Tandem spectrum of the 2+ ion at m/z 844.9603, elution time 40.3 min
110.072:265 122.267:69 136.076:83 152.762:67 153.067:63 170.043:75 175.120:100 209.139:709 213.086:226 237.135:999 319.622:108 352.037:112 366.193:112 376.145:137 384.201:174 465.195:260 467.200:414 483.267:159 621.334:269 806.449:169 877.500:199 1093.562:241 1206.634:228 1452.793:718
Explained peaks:
175.12 → y1
621.33 → y5
806.45 → y7
877.50 → y8
1093.56 → y10
1206.63 → y11
1452.79 → y13
237.14 → b2
384.20 → b3
483.27 → b4
366.19 → b3-18
209.14 → a2
110.07 → immonium H
136.08 → immonium Y
Candidate: HVFVLSEAGKPVYSR [99%]
Mods: none; Theoretical neutral mass: 1687.9046 Da; Explained intensity: 74%; Source protein: Vacuolar fusion protein MON1 homolog A (MON1A, Q86VX9); Location: 254-268; Organism: Homo sapiens; Stretches of unproven order: H1-V2, S6-E7, G9-K10, P11-S14

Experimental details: Species: Homo sapiens. The digest was prepared with trypsin. Fragmentation used: HCD.